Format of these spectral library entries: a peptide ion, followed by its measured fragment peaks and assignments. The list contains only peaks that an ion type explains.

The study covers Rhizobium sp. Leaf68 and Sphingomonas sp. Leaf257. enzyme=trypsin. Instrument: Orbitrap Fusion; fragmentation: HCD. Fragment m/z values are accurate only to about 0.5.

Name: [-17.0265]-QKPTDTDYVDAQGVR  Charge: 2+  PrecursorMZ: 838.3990
175.11; 22 (y1)
240.13; 28 (b2)
274.14; 12 (y2)
331.22; 14 (y3)
438.17; 21 (b4)
530.31; 69 (y5)
531.32; 17 (y5 iso1)
645.36; 49 (y6)
646.32; 14 (y6 iso1)
701.67; 39 (b13++)
719.12; 100 (y13++)
726.44; 11 (y7-H2O)
744.49; 27 (y7)
745.46; 12 (y7 iso1)
751.30; 13 (b7-H2O)
829.88; 34 (prec-H2O++)
907.48; 31 (y8)
1022.56; 18 (y9)
1123.60; 21 (y10)
Confidence in the match: 0.99

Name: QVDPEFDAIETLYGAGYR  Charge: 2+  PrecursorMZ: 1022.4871
120.16; 21 (imm(F))
175.10; 43 (y1)
200.17; 74 (a2)
211.11; 45 (b2-NH3)
325.20; 74 (b3-H2O)
338.08; 17 (y2)
343.13; 49 (b3)
395.23; 24 (y3)
412.26; 21 (a4)
423.17; 27 (b4-NH3)
523.25; 78 (y5)
524.43; 29 (y5 iso1)
552.19; 34 (b5-NH3)
686.30; 83 (y6)
799.31; 30 (y7)
851.58; 58 (y15++)
900.57; 53 (y8)
901.56; 28 (y8 iso1)
1013.79; 100 (prec-H2O++)
1029.56; 79 (y9)
1030.53; 29 (y9 iso1)
Confidence in the match: 0.99

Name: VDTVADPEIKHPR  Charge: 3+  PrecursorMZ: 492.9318
175.18; 3 (y1)
187.14; 13 (a2)
215.16; 14 (b2)
272.18; 13 (y2)
298.17; 12 (b3-H2O)
316.15; 7 (b3)
381.30; 3 (y6-H2O++)
409.25; 16 (y3)
410.24; 2 (y3 iso1)
438.89; 100 (y7++)
468.26; 3 (b5-H2O)
496.40; 9 (y8++)
531.95; 24 (y9++)
537.36; 12 (y4)
538.39; 2 (y4 iso1)
581.45; 10 (y10++)
632.01; 13 (y11++)
650.48; 15 (y5)
651.46; 3 (y5 iso1)
689.44; 7 (y12++)
779.52; 5 (y6)
780.48; 1 (y6 iso1)
876.57; 30 (y7)
877.53; 7 (y7 iso1)
991.50; 5 (y8)
1062.59; 6 (y9)
1063.56; 2 (y9 iso1)
Confidence in the match: 0.99

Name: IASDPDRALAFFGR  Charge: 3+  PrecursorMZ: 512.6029
120.10; 6 (imm(F))
157.10; 22 (a2 or y1-H2O)
175.14; 4 (y1)
185.08; 14 (b2)
215.15; 2 (y2-NH3)
362.25; 2 (y3-NH3)
379.18; 4 (y3)
469.44; 24 (y8++)
526.35; 5 (y4)
527.31; 2 (y4 iso1)
575.29; 100 (y10++)
597.41; 7 (y5)
598.42; 2 (y5 iso1)
676.67; 64 (y12++)
702.98; 7 (y13-H2O++)
712.06; 72 (y13++)
781.42; 3 (y7)
782.43; 1 (y7 iso1)
Confidence in the match: 0.99

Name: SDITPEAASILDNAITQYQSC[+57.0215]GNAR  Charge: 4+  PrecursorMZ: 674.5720
136.07; 35 (imm(Y))
175.05; 21 (y1 or a2)
203.01; 19 (b2)
246.17; 7 (y2)
298.15; 20 (b3-H2O)
316.15; 24 (b3)
343.16; 13 (y3-NH3)
393.18; 8 (b8++)
399.15; 20 (b4-H2O or y4-H2O)
417.19; 75 (y4 or b4)
577.34; 39 (y5)
578.25; 9 (y5 iso1)
664.27; 100 (y6)
665.24; 35 (y6 iso1)
714.32; 9 (b7)
767.38; 8 (b8-H2O)
785.39; 8 (b8)
792.43; 53 (y7)
793.36; 15 (y7 iso1)
854.40; 15 (b9-H2O)
938.35; 7 (y8-NH3)
955.49; 45 (y8)
956.54; 22 (y8 iso1)
1083.49; 11 (y9)
Confidence in the match: 0.99

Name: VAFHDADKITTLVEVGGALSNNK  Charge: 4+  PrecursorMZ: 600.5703
129.12; 19 (y1-H2O)
261.11; 15 (y2)
288.24; 24 (y5++)
375.27; 25 (y3)
462.24; 100 (y4)
463.21; 16 (y4 iso1)
575.35; 69 (y5)
576.36; 21 (y5 iso1)
646.46; 23 (y6)
697.59; 17 (b13-H2O++)
703.42; 52 (y7)
706.58; 26 (b13++)
760.43; 77 (y8)
761.58; 36 (y8 iso1)
Confidence in the match: 0.99